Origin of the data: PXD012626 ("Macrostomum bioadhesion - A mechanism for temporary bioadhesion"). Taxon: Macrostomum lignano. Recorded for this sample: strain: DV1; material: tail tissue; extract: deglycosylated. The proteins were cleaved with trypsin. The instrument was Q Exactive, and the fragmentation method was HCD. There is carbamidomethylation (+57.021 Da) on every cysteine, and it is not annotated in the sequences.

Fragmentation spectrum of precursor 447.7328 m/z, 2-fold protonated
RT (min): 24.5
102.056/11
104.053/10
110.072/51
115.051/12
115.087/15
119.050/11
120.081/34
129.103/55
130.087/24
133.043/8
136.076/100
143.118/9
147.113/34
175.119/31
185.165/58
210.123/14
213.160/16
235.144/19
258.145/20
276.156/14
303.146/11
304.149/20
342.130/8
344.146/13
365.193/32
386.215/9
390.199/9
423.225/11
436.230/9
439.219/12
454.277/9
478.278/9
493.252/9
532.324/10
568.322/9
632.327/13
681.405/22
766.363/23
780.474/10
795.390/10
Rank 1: KDDLFEK
Match probability: 99%
Molecular formula: C40H63N9O14
Explained intensity: 33%
Bond coverage: 4 of 6
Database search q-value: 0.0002
Precursor neutral mass: 893.451 Da
Order taken from the database: D2-L4
Annotated peaks: 147.113 y1; 276.156 y2; 423.225 y3; 766.363 y6; 129.103 y1-H2O; 130.087 y1-NH3; 258.145 y2-H2O; 342.130 b3-NH3; 439.219 precursor-NH3²⁺; 344.146 internal DDL; 390.199 internal LFE; 102.056 imm. E; 120.081 imm. F